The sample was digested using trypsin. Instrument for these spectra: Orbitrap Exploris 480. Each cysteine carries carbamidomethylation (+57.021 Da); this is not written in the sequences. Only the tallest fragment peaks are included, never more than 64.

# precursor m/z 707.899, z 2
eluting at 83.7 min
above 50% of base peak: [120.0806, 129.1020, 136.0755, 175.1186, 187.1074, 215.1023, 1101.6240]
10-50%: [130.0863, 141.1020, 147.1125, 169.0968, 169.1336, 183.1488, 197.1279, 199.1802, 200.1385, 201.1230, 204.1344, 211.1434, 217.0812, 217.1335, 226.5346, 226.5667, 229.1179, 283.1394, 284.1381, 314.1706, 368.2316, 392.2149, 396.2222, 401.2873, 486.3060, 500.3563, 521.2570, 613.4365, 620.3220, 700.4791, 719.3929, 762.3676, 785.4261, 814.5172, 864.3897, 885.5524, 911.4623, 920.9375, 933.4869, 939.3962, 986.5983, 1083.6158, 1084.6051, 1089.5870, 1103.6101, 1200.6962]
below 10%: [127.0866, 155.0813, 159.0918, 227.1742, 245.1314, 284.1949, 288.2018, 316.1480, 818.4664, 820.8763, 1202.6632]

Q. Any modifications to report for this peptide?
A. No, nothing to report.

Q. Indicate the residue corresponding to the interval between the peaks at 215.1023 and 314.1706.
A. The observed gap, 99.0683, agrees with the residue mass of valine (V), 99.0684.

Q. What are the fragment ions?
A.
y1 +R	175.12
y2 +I	288.20
y3 +L	401.29
y4 +V	500.36
y5 +L	613.44
y6 +S	700.48
y7 +N	814.52
y8 +A	885.55
y9 +T	986.60
y10 +D	1101.62
y11 +V	1200.70
b2 +DV	215.10
b3 +V	314.17
y10-H2O	1083.62
y10-NH3	1084.61
a2	187.11
int(VDT)	316.15

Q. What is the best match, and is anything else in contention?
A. DVVDTANSLVLIR (99%)

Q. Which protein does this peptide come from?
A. Adenylosuccinate lyase (Ferpe_1988, H9UEU3), residues 96 to 108.

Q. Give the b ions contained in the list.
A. b2 and b3.

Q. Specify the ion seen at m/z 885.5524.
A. The ion at m/z 885.5524 is y8, corresponding to the last 8 residues (ANSLVLIR), charge 1+.

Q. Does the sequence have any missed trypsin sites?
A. No, none.